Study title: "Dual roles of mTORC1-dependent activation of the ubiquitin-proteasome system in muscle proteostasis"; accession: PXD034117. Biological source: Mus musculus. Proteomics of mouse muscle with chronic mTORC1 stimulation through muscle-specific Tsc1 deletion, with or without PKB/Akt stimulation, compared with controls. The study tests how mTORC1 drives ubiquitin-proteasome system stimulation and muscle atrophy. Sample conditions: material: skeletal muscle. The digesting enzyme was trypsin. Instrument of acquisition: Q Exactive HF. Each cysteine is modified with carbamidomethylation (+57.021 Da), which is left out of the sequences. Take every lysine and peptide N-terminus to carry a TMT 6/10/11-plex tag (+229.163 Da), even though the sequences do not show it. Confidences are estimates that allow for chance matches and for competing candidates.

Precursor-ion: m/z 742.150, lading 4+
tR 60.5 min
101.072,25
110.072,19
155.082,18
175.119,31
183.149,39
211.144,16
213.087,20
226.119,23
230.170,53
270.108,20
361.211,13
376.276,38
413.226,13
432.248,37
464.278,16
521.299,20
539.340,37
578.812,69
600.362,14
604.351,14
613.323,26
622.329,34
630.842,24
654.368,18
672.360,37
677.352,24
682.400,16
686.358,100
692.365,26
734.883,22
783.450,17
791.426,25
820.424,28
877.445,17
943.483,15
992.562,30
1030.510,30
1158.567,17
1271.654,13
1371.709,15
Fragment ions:
101.072: immonium Q
110.072: immonium H
175.119: y1
183.149: internal PI-CO
211.144: internal PI
226.119: internal QP
230.170: tag ion
413.226: y3
464.278: b6 2+
521.299: b7 2+
578.812: b8 2+
613.323: b9-H2O 2+
622.329: b9 2+
677.352: b10-H2O 2+
682.400: y6
686.358: b10 2+
734.883: b11 2+
783.450: y7
791.426: b12 2+
943.483: y8
1030.510: y9
1158.567: y10
1271.654: y11
1371.709: b10
Call: RLEGIENDSQPILLQSCTGLVTHR
Confidence in the match: high
Chemical formula: C123[13C]4H214N37[15N]O41S; Calculated mass: 2964.5654 Da; Share of listed intensity explained: 63%; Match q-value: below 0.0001; Protein's organism: Mus musculus; Order taken from the database: R1-E6, G19-V21, T22-H23